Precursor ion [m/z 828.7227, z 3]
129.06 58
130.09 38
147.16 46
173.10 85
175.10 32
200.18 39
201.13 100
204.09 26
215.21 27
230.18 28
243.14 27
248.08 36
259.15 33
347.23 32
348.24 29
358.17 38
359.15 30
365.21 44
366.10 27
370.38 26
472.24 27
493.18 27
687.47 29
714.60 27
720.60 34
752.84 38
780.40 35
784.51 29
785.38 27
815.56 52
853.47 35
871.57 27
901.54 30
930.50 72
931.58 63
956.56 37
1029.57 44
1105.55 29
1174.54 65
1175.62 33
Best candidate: none found
Neutral mass: 2483.146 Da

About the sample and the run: In terms of species, the sample is from Mus musculus. The mass spectrometer used for acquisition was Orbitrap Fusion Lumos. MS2 resolution: low (0.5 m/z tolerance).